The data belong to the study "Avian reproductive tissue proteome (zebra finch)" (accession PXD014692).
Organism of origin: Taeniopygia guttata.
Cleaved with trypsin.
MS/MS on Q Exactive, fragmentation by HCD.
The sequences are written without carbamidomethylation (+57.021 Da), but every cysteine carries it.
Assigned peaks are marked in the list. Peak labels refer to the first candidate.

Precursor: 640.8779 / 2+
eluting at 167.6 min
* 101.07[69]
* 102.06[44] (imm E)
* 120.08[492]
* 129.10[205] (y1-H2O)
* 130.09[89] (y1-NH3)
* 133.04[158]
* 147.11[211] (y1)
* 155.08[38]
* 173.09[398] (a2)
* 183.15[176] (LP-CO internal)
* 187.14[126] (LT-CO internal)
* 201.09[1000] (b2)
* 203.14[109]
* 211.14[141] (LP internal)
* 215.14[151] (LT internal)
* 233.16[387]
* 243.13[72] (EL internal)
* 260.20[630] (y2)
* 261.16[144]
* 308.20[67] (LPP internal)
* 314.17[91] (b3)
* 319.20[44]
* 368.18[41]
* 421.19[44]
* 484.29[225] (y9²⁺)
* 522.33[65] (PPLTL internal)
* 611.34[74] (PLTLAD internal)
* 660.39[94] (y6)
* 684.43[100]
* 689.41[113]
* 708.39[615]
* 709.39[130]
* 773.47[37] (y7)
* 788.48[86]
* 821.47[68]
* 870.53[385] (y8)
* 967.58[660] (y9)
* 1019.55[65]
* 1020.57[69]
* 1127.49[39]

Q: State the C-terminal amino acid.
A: The residue is lysine (K).

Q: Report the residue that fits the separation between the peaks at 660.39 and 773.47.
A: Observed 113.08, residue mass 113.08, matched to leucine or isoleucine (L/I).

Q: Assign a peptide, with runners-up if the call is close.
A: AELPPLTLADIK (99%)